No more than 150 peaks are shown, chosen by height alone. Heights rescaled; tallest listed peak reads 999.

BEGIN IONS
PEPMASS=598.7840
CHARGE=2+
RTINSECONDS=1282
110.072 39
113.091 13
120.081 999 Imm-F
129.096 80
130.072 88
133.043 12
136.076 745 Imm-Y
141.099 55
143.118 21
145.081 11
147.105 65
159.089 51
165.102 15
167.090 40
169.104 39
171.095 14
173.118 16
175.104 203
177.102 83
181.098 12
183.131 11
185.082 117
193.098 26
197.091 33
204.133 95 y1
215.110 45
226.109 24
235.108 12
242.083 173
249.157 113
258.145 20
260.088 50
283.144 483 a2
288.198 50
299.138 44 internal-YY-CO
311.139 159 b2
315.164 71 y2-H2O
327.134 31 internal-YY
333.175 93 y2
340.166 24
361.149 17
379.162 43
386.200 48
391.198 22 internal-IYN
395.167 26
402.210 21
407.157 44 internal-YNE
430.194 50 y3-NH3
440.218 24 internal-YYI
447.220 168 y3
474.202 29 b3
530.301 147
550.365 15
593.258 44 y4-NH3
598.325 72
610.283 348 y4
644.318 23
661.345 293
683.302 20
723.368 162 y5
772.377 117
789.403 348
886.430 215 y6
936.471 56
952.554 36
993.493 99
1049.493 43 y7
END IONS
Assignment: FYYIYNEK(cam)
Estimated confidence: 0.70
Lower-ranked matches: FYYIYNE(cam)K (confidence 0.05); other (confidence 0.25)
The peaks do not settle the modification site.
Observed mass: 1195.553 Da

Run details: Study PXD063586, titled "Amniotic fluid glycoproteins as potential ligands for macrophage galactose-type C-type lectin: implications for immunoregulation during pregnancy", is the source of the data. The sample derives from Homo sapiens. Sample details: material: amniotic fluid. The proteins were cleaved with trypsin. The measurements were made on Orbitrap Exploris 480.